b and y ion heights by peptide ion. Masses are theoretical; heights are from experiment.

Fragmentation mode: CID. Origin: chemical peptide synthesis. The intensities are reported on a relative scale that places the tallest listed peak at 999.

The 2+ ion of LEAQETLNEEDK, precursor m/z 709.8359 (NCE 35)
243.134 | 310 b2; 262.140 | 90 y2; 314.171 | 130 b3;
374.180 | 20 y6++; 391.182 | 90 y3; 424.703 | 30 y7++;
442.230 | 150 b4; 520.225 | 210 y4; 553.254 | 130 y9++;
571.272 | 380 b5; 588.773 | 649 y10++; 634.268 | 719 y5;
653.294 | 80 y11++; 672.320 | 130 b6; 747.352 | 440 y6;
785.404 | 200 b7; 848.400 | 999 y7; 899.447 | 90 b8;
977.442 | 969 y8; 1028.490 | 90 b9; 1105.501 | 340 y9;
1157.532 | 90 b10; 1176.538 | 979 y10; 1272.559 | 80 b11;
1305.580 | 40 y11

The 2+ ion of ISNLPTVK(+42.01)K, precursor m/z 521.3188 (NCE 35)
201.123 | 40 b2; 315.166 | 180 b3; 317.218 | 50 y2;
416.287 | 60 y3; 421.261 | 50 y7++; 428.250 | 340 b4;
464.777 | 40 y8++; 614.387 | 999 y5; 725.419 | 20 b7;
727.471 | 90 y6; 841.514 | 170 y7; 895.525 | 70 b8;
928.546 | 50 y8

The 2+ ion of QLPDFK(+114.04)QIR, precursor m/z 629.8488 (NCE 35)
242.150 | 70 b2; 288.203 | 30 y2; 403.238 | 60 y5++;
416.262 | 100 y3; 460.751 | 50 y6++; 509.277 | 999 y7++;
542.793 | 10 b8++; 565.819 | 30 y8++; 601.298 | 80 b5;
658.399 | 70 y4; 805.468 | 60 y5; 843.436 | 30 b6;
920.495 | 50 y6; 1017.548 | 380 y7; 1084.579 | 10 b8

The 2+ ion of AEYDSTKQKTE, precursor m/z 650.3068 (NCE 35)
201.087 | 40 b2; 249.108 | 40 y2; 364.150 | 20 b3;
411.222 | 20 y7++; 468.735 | 30 y8++; 479.177 | 80 b4;
526.256 | 160 b9++; 550.267 | 999 y9++; 576.780 | 579 b10++;
614.788 | 20 y10++; 633.357 | 549 y5; 734.404 | 50 y6;
795.352 | 90 b7; 821.436 | 110 y7; 923.411 | 80 b8;
936.463 | 50 y8; 1051.505 | 310 b9; 1099.527 | 190 y9

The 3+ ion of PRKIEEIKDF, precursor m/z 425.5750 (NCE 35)
166.086 | 300 y1; 248.174 | 100 b4++; 254.161 | 80 b2;
261.650 | 50 y4++; 281.113 | 140 y2; 312.695 | 120 b5++;
326.171 | 20 y5++; 377.216 | 529 b6++; 382.256 | 130 b3;
409.208 | 150 y3; 433.758 | 80 b7++; 447.234 | 20 y7++;
495.340 | 60 b4; 497.806 | 340 b8++; 511.282 | 30 y8++;
522.292 | 120 y4; 555.319 | 999 b9++; 589.332 | 30 y9++;
624.383 | 40 b5; 651.335 | 100 y5; 753.425 | 70 b6;
780.377 | 40 y6; 866.509 | 130 b7

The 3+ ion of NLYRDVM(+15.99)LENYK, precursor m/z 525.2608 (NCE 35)
228.134 | 60 b2; 381.201 | 10 b6++; 391.198 | 10 b3;
407.194 | 30 y6++; 424.219 | 10 y3; 454.718 | 30 b7++;
456.728 | 20 y7++; 514.242 | 160 y8++; 553.262 | 30 y4;
592.292 | 40 y9++; 662.326 | 10 b5; 666.346 | 70 y5;
673.824 | 999 y10++; 730.366 | 30 y11++; 761.394 | 10 b6;
813.381 | 40 y6

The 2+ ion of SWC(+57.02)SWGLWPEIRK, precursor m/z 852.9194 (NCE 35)
274.119 | 50 b2; 303.214 | 40 y2; 414.740 | 20 y6++;
416.298 | 160 y3; 434.149 | 60 b3; 471.282 | 20 y7++;
499.793 | 20 y8++; 521.181 | 30 b4; 545.341 | 60 y4;
592.832 | 30 y9++; 636.348 | 40 y10++; 642.393 | 999 y5;
707.261 | 100 b5; 716.364 | 390 y11++; 764.282 | 50 b6;
779.867 | 70 b12++; 809.403 | 240 y12++; 828.473 | 519 y6;
877.366 | 50 b7; 941.557 | 120 y7; 998.578 | 490 y8;
1063.445 | 150 b8; 1160.498 | 20 b9; 1184.657 | 120 y9;
1271.690 | 190 y10; 1289.541 | 20 b10; 1402.625 | 20 b11;
1431.720 | 60 y11; 1558.726 | 30 b12

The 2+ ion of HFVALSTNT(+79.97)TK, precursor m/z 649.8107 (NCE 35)
248.160 | 70 y2; 285.135 | 789 b2; 322.636 | 10 y5++;
328.182 | 30 b6++; 366.152 | 440 y6++; 384.203 | 250 b3;
422.694 | 60 y7++; 429.174 | 40 y3; 455.240 | 270 b4;
458.213 | 60 y8++; 507.747 | 30 y9++; 526.234 | 20 b9++;
543.217 | 100 y4; 568.324 | 370 b5; 576.758 | 170 b10++;
581.281 | 30 y10++; 644.265 | 20 y5; 731.297 | 440 y6;
756.404 | 30 b7; 844.381 | 210 y7; 870.447 | 60 b8;
915.418 | 509 y8; 1014.487 | 999 y9; 1051.461 | 10 b9;
1152.509 | 30 b10; 1161.555 | 200 y10

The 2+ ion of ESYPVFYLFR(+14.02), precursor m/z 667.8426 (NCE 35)
217.082 | 10 b2; 336.203 | 190 y2; 380.145 | 70 b3;
449.287 | 789 y3; 478.274 | 819 y7++; 559.805 | 470 y8++;
576.266 | 50 b5; 612.350 | 589 y4; 723.335 | 40 b6;
759.419 | 729 y5; 858.487 | 90 y6; 886.398 | 30 b7;
955.540 | 999 y7; 999.482 | 20 b8; 1118.603 | 60 y8

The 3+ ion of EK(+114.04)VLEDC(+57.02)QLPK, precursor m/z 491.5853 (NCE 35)
147.113 | 40 y1; 243.158 | 70 y4++; 244.166 | 999 y2;
292.674 | 20 b4++; 323.173 | 120 y5++; 357.250 | 240 y3;
372.188 | 80 b2; 380.687 | 460 y6++; 414.709 | 120 b6++;
445.208 | 250 y7++; 471.256 | 50 b3; 485.308 | 130 y4;
501.750 | 60 y8++; 551.284 | 70 y9++; 558.753 | 90 b8++;
584.340 | 50 b4; 615.295 | 450 b9++; 645.339 | 220 y5;
663.822 | 50 b10++; 672.353 | 10 y10++; 713.383 | 50 b5;
760.366 | 450 y6; 828.410 | 10 b6; 889.408 | 80 y7

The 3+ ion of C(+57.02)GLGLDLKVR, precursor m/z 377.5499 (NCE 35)
175.119 | 20 y1; 201.645 | 40 y3++; 218.059 | 40 b2;
258.187 | 999 y4++; 274.187 | 120 y2; 315.700 | 50 y5++;
331.143 | 80 b3; 372.242 | 320 y6++; 400.753 | 569 y7++;
402.282 | 90 y3; 457.295 | 340 y8++; 478.765 | 10 b9++;
485.806 | 160 y9++; 501.249 | 30 b5; 515.366 | 20 y4;
616.276 | 170 b6; 630.393 | 20 y5

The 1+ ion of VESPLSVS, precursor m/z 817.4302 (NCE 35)
502.287 | 280 y5; 526.287 | 50 b5; 589.319 | 180 y6;
613.319 | 130 b6; 712.388 | 999 b7

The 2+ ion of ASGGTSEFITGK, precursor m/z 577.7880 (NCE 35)
204.134 | 179 y2; 216.098 | 26 b3; 273.119 | 77 b4;
305.182 | 756 y3; 374.167 | 141 b5; 418.266 | 307 y4;
441.732 | 38 y8++; 461.199 | 77 b6; 498.753 | 397 y10++;
542.269 | 628 y11++; 565.334 | 423 y5; 590.242 | 51 b7;
694.377 | 320 y6; 737.310 | 115 b8; 781.409 | 999 y7;
850.394 | 435 b9; 882.457 | 320 y8; 939.478 | 230 y9;
951.442 | 205 b10; 996.500 | 948 y10; 1008.463 | 26 b11;
1083.532 | 26 y11

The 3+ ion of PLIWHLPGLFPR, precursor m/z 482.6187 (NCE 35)
211.144 | 60 b2; 272.172 | 20 y2; 324.228 | 360 b3;
343.703 | 999 y6++; 380.729 | 460 b6++; 400.245 | 50 y7++;
419.240 | 50 y3; 457.766 | 20 b8++; 468.774 | 70 y8++;
514.308 | 10 b9++; 532.324 | 40 y4; 561.814 | 80 y9++;
589.346 | 90 y5; 618.356 | 350 y10++; 647.366 | 290 b5;
674.898 | 100 y11++; 686.398 | 679 y6; 760.450 | 320 b6;
799.482 | 20 y7